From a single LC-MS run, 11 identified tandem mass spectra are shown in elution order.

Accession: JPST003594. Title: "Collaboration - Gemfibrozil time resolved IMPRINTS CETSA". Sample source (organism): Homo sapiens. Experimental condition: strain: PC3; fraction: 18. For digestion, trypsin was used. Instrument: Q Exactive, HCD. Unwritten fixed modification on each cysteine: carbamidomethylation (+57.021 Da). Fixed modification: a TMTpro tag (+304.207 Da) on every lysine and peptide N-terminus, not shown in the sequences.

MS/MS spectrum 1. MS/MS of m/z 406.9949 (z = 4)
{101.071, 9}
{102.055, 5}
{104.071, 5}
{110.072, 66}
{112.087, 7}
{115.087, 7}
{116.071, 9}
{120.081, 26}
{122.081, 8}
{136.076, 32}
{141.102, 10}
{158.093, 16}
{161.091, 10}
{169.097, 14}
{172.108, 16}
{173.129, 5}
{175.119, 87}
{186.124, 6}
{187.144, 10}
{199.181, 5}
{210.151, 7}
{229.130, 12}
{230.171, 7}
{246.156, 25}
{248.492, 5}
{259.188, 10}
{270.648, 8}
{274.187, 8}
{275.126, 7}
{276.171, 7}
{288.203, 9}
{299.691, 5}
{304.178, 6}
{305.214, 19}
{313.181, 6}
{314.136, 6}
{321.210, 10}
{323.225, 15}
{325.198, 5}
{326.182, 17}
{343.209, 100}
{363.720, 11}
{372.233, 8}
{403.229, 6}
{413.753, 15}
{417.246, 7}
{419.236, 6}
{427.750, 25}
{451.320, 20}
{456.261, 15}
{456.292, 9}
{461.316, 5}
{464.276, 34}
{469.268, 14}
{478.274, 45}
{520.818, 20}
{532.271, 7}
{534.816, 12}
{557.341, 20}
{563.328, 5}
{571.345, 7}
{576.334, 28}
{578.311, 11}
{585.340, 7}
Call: RHQQTITIPAR
Estimated confidence: 99%
Order not fixed by the main ion series: none
Peaks accounted for:
343.209,y3
175.119,y1
110.072,imm H
478.274,b5^2
576.334,b7-18^2
427.750,b4^2
246.156,y2
557.341,y5
305.214,whole tag
326.182,y3-17
158.093,y1-17
172.108,y3^2
469.268,b5-18^2
169.097,int. PA
534.816,b6^2
229.130,y2-17
363.720,b3^2
141.102,int. PA-28
101.071,imm Q
456.292,y4
112.087,imm R-17
585.340,b7^2
419.236,b4-17^2
299.691,b2^2
325.198,y3-18
461.316,b1

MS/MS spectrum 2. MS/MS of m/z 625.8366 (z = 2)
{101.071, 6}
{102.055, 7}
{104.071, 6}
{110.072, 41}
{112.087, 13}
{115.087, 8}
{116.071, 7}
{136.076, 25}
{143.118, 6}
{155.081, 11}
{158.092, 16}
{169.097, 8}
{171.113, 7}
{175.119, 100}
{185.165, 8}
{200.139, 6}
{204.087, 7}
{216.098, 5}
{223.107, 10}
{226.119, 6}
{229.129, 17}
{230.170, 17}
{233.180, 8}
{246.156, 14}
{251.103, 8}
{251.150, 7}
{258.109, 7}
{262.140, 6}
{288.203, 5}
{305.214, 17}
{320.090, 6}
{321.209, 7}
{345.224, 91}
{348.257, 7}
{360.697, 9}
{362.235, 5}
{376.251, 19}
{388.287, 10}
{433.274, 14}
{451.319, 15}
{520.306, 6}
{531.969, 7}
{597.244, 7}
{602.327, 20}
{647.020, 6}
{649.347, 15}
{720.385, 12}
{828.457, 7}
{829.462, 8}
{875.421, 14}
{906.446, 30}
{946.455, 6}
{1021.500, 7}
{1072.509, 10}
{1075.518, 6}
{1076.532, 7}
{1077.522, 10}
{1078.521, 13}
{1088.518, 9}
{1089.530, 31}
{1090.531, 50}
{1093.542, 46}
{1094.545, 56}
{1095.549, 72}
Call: AGSEAADVAR
Estimated confidence: 99%
Order not fixed by the main ion series: A6-D7
Peaks accounted for:
175.119,y1
345.224,y3
906.446,b7
602.327,y6
376.251,b1
229.129,y2-17
305.214,whole tag
158.092,y1-17
649.347,b4
246.156,y2
875.421,y9
433.274,b2
112.087,imm R-17
720.385,b5
102.055,imm E
348.257,a1
258.109,int. AAD
520.306,b3

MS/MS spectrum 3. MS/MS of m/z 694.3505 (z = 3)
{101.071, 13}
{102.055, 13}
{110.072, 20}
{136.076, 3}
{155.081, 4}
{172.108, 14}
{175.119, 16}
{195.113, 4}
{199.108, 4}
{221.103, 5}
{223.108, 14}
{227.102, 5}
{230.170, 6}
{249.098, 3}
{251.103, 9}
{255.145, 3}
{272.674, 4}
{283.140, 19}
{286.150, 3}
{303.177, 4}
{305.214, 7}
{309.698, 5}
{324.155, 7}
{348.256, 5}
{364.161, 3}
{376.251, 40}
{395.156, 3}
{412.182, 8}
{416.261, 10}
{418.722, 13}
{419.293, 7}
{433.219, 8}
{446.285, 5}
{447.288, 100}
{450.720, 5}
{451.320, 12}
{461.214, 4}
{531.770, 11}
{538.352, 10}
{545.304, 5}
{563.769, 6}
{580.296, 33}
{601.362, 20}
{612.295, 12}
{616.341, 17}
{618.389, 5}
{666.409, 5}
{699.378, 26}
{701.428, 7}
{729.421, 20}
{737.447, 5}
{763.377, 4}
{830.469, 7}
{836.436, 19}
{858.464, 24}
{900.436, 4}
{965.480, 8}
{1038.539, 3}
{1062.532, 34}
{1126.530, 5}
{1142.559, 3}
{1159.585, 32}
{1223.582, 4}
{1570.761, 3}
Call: AAPGQEPPEHM(ox)AELQR
Estimated confidence: 99%
Order not fixed by the main ion series: P3-G4, P8-E9
Peaks accounted for:
447.288,b2
376.251,b1
1062.532,y9-64
580.296,y10-64^2
1159.585,y10-64
699.378,y6-64
858.464,b6
110.072,imm H
729.421,b5
601.362,b4
283.140,int. PGQ
836.436,y7-64
616.341,y5
175.119,y1
418.722,y7-64^2
102.055,imm E
101.071,imm Q
612.295,y10^2
531.770,y9-64^2
416.261,y3
412.182,int. PGQE
965.480,y8-64
324.155,int. EPP
830.469,a6
305.214,whole tag
701.428,a5
419.293,a2
563.769,y9^2
348.256,a1
1126.530,y9
450.720,y7^2
545.304,y4
227.102,int. EP
155.081,int. PG
1223.582,y10
900.436,y7
195.113,int. PP
199.108,int. EP-28
461.214,int. PPEH
763.377,y6
303.177,y2
1570.761,y14-64
286.150,y2-17
364.161,int. PEH

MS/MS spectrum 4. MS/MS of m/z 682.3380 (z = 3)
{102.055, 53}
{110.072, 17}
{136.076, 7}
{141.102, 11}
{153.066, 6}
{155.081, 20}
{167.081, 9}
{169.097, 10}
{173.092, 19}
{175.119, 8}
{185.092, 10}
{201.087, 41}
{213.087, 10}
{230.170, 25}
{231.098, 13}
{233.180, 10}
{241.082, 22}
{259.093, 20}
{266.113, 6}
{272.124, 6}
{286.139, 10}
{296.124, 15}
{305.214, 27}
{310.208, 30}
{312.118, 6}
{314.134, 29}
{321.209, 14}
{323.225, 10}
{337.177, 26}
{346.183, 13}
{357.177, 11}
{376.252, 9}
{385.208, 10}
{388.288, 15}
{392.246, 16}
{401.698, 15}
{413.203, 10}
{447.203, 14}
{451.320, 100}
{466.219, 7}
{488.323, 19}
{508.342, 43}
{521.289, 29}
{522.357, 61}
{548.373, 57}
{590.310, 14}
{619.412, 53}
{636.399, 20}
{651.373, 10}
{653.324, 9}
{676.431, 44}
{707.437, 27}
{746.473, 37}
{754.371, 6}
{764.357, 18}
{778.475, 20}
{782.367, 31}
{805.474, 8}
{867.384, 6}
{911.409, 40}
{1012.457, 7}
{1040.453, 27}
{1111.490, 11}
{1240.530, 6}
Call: SECTEEAEEGPAK
Estimated confidence: 99%
Order not fixed by the main ion series: C3-T4
Peaks accounted for:
451.320,y1
522.357,y2
102.055,imm E
619.412,y3
676.431,y4
911.409,b5
782.367,b4
310.208,y3^2
521.289,b2
1040.453,b6
305.214,whole tag
764.357,b4-18
392.246,b1
1111.490,b7
653.324,a3
805.474,y5
1012.457,a6
1240.530,b8
754.371,a4

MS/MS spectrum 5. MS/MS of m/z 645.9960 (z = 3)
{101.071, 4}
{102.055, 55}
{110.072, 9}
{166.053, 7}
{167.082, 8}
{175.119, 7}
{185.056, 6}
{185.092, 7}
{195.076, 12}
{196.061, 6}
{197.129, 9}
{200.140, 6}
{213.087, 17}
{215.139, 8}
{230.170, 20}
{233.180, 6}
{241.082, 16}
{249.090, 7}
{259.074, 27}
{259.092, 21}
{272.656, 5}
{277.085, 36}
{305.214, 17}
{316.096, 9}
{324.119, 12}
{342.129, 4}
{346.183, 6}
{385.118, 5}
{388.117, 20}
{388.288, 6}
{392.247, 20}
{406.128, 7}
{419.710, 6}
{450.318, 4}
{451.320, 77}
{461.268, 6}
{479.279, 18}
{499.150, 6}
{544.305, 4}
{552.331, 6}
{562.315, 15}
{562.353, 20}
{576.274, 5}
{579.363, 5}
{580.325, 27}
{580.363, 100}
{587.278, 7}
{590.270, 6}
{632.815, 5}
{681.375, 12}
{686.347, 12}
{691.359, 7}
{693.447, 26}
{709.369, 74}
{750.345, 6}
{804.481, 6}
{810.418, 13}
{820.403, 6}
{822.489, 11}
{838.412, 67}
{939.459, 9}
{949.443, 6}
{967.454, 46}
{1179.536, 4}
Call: SSTEEEM(ox)EIEK
Estimated confidence: 99%
Order not fixed by the main ion series: none
Peaks accounted for:
580.363,y2
451.320,y1
709.369,b4
838.412,b5
102.055,imm E
967.454,b6
277.085,int. EM(ox)
580.325,b3
259.074,int. EM(ox)-18
693.447,y3
259.092,int. EE
388.117,int. EEM(ox)-18
392.247,b1
562.353,y2-18
479.279,b2
305.214,whole tag
241.082,int. EE-18
562.315,b3-18
810.418,a5
681.375,a4
822.489,y4
939.459,a6
249.090,int. EM(ox)-28
691.359,b4-18
406.128,int. EEM(ox)
949.443,b6-18
820.403,b5-18
461.268,b2-18
552.331,a3
804.481,y4-18
1179.536,b8-64

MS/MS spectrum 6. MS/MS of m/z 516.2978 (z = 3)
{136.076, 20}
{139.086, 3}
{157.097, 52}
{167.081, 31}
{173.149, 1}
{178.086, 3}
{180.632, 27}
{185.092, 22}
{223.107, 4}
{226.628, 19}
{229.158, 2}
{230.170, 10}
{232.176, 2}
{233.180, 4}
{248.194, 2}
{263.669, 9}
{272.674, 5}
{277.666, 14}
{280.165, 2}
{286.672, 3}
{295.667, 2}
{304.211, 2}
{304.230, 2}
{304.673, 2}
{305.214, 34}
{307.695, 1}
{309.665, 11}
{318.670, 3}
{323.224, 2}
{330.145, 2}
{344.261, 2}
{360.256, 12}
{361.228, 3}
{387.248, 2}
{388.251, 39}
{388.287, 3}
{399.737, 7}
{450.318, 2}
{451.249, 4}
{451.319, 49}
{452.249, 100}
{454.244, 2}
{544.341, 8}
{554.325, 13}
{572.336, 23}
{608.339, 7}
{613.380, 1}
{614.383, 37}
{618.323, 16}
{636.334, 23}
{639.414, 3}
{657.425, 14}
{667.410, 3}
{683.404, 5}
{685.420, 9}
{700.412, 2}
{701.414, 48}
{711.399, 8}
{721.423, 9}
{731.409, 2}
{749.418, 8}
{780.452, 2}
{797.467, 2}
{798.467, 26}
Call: M(ox)PSLPSYK
Estimated confidence: 99%
Order not fixed by the main ion series: P2-S3
Peaks accounted for:
452.249,b1
157.097,int. PS-28
451.319,y1
701.414,y3
614.383,y2
305.214,whole tag
167.081,int. PS-18
798.467,y4
572.336,b3-64
636.334,b3
185.092,int. PS
136.076,imm Y
618.323,b3-18
685.420,b4-64
721.423,a4
749.418,b4
399.737,y4^2
608.339,a3
683.404,y3-18
731.409,b4-18
780.452,y4-18
307.695,y2^2

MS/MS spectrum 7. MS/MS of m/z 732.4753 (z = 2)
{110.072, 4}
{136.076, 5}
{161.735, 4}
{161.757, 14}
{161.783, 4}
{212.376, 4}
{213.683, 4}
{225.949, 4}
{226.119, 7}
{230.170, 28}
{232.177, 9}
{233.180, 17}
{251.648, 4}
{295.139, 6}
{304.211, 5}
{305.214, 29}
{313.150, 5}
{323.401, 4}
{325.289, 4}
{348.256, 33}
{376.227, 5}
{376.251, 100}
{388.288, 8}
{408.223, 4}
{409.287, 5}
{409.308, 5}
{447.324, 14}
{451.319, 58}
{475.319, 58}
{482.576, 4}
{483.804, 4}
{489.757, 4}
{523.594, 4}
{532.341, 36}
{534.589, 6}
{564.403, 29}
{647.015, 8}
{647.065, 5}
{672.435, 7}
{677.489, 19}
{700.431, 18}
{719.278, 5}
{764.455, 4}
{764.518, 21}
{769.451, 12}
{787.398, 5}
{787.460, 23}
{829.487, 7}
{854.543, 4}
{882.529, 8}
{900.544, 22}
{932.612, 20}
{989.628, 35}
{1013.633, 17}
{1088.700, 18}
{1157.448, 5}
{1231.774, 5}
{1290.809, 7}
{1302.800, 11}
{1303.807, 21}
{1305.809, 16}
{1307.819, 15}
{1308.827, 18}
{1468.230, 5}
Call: AVGPASILK
Estimated confidence: 99%
Order not fixed by the main ion series: P4-A5
Peaks accounted for:
376.251,b1
451.319,y1
475.319,b2
532.341,b3
989.628,y7
348.256,a1
305.214,whole tag
564.403,y2
787.460,b6
900.544,b7
764.518,y4
932.612,y6
677.489,y3
1088.700,y8
700.431,b5
1013.633,b8
447.324,a2
769.451,b6-18
882.529,b7-18
672.435,a5
226.119,int. GPA
313.150,int. GPAS

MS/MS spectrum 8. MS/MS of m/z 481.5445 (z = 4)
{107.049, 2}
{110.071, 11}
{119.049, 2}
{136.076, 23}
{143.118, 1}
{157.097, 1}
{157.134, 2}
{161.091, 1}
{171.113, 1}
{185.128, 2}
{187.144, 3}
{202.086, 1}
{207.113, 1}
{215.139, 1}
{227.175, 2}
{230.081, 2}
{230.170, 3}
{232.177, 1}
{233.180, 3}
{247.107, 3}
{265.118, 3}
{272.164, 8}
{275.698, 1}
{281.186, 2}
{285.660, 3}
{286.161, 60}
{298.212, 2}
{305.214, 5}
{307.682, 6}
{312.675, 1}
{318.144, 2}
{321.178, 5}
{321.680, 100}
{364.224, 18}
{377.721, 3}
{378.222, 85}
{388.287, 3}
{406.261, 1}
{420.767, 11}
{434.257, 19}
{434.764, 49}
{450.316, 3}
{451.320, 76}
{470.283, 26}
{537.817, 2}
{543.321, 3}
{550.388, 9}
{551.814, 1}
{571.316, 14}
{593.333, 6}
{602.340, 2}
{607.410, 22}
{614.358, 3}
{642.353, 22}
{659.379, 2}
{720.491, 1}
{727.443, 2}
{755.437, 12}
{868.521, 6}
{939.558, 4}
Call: EHALLAYTLGVK
Estimated confidence: 99%
Order not fixed by the main ion series: none
Peaks accounted for:
321.680,b3^2
378.222,b4^2
451.320,y1
286.161,b2^2
434.764,b5^2
470.283,b6^2
136.076,imm Y
607.410,y3
642.353,b3
434.257,b1
571.316,b2
755.437,b4
110.071,imm H
550.388,y2
593.333,b8-18^2
868.521,b5
305.214,whole tag
939.558,b6
187.144,int. TL-28
265.118,int. YT
614.358,a3
247.107,int. YT-18
543.321,a2
185.128,int. AL
298.212,int. ALL
727.443,a4
157.134,int. AL-28
227.175,int. LL
602.340,b8^2
157.097,int. GV
171.113,int. LG
406.261,a1
275.698,y2^2
215.139,int. TL
312.675,b3-18^2
720.491,y4
143.118,int. LG-28
551.814,b7^2

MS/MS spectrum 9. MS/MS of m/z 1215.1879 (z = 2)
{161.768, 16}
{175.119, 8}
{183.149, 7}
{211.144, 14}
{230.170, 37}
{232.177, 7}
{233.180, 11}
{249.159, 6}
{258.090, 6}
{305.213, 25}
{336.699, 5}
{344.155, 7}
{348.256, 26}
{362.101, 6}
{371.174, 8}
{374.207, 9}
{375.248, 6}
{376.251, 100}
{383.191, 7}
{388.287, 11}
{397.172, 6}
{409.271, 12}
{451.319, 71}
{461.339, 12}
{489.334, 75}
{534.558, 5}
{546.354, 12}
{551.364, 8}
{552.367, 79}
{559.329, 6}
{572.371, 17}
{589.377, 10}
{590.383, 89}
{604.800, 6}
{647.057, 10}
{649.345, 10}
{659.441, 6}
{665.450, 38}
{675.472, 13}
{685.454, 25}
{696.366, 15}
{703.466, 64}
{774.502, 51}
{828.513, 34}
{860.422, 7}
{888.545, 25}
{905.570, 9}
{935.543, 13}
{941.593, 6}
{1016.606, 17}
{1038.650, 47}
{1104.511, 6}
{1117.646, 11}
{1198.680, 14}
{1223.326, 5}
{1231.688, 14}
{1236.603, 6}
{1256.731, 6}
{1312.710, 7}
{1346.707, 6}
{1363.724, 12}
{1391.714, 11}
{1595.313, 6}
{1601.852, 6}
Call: AITIANQTNCPLYITK
Estimated confidence: 99%
Order not fixed by the main ion series: none
Peaks accounted for:
376.251,b1
590.383,b3
552.367,y2
489.334,b2
451.319,y1
703.466,b4
774.502,b5
1038.650,y6
665.450,y3
828.513,y4
348.256,a1
888.545,b6
305.213,whole tag
685.454,b4-18
1016.606,b7
572.371,b3-18
1231.688,b9
211.144,int. PL
1198.680,y7
675.472,a4
1363.724,a10
461.339,a2
1117.646,b8
1391.714,b10
374.207,int. PLY
371.174,int. CPL
183.149,int. PL-28
344.155,int. NQT
258.090,int. CP
941.593,y5
1601.852,b12

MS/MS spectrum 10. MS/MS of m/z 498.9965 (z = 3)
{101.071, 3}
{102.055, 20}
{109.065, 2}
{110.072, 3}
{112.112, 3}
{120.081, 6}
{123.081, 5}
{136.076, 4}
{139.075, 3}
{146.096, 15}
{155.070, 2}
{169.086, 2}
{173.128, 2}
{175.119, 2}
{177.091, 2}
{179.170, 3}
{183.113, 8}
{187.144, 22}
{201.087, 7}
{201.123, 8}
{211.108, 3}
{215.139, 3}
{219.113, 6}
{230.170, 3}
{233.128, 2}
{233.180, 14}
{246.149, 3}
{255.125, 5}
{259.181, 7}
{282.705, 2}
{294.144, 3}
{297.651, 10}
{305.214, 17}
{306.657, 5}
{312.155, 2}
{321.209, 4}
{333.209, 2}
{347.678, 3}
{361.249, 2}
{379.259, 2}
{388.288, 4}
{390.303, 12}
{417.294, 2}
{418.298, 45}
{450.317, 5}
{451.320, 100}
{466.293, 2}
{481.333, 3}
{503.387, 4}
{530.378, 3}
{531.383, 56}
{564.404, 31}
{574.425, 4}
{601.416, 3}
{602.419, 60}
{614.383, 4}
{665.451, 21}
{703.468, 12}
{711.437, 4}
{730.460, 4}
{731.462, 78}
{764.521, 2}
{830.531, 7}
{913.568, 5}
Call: LLAEVTLK
Estimated confidence: 99%
Order not fixed by the main ion series: none
Peaks accounted for:
451.320,y1
731.462,b4
602.419,b3
531.383,b2
418.298,b1
564.404,y2
187.144,int. TL-28
665.451,y3
102.055,imm E
305.214,whole tag
390.303,a1
703.468,a4
183.113,int. VT-18
201.123,int. VT
830.531,b5
201.087,int. AE
913.568,b6-18
503.387,a2
574.425,a3
215.139,int. TL
282.705,y2^2
764.521,y4
173.128,int. VT-28

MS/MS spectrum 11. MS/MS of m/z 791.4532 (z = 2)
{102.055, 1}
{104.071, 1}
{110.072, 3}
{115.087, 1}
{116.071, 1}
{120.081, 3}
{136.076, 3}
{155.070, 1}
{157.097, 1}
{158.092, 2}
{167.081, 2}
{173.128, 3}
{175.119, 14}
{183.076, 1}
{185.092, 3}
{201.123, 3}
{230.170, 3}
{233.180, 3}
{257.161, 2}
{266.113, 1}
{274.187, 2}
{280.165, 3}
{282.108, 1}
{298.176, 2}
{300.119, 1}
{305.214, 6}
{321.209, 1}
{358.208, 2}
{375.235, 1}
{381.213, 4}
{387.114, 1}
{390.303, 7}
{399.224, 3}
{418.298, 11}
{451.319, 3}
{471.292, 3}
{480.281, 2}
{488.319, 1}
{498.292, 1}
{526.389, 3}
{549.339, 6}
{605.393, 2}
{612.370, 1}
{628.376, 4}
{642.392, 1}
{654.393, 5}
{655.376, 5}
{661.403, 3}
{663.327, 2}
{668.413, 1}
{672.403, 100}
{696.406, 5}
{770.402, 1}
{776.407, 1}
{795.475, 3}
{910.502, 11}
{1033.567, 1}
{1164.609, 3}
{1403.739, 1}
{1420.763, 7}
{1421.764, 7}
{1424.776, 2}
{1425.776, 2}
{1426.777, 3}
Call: IMFVDPSLTVR
Estimated confidence: 99%
Order not fixed by the main ion series: P6-S7
Peaks accounted for:
672.403,y6
175.119,y1
418.298,b1
910.502,b5
390.303,a1
305.214,whole tag
549.339,b2
696.406,b3
654.393,y6-18
655.376,y6-17
399.224,int. PSLT
1164.609,y10
795.475,b4
185.092,int. PS
120.081,imm F
280.165,int. PSL-18
471.292,y4-17
201.123,int. SL
173.128,int. SL-28
167.081,int. PS-18
158.092,y1-17
358.208,y3-17
298.176,int. PSL
257.161,y2-17
274.187,y2
668.413,a3
1033.567,y9
300.119,int. DPS
498.292,int. PSLTV
770.402,y7-17
375.235,y3
282.108,int. DPS-18
157.097,int. PS-28
488.319,y4